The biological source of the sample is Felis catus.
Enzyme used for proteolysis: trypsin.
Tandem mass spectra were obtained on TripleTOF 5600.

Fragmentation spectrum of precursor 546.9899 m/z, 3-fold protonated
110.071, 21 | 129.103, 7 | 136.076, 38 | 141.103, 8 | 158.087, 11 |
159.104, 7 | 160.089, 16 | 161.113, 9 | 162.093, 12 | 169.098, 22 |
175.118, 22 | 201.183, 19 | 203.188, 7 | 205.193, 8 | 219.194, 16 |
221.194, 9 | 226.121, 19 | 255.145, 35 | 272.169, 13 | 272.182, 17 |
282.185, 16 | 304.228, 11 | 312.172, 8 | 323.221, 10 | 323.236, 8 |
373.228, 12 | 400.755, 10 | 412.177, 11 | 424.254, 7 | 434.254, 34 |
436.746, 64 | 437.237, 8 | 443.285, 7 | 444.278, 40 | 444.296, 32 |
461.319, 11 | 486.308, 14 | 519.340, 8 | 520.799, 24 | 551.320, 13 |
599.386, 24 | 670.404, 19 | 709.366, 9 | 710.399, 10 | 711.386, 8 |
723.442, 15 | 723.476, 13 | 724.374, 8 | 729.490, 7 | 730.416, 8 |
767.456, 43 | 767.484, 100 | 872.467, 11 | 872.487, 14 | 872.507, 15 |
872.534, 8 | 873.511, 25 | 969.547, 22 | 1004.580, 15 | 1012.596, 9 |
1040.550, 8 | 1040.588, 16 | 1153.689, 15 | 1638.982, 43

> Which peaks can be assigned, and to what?
- 175.12: y1 +R
- 272.17: y2 +P
- 373.23: y3 +T
- 486.31: y4 +L
- 599.39: y5 +L
- 767.48: y7 +PA
- 461.32: b1 +[iTRAQ8plex]-R
- 872.49: b5
- 436.75: b5^2
- 969.55: b6 +P
- 1040.59: b7 +A
- 520.80: b7^2
- 1153.69: b8 +L
- 255.15: y2-NH3
- 1012.60: a7
- 282.19: internal-PAL

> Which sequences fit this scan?
[iTRAQ8plex]-RPQADPALLTPR 99%

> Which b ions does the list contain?
b1, b5, b6, b7 and b8.

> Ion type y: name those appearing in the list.
y1, y2, y3, y4, y5 and y7.

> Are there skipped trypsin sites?
Zero missed sites.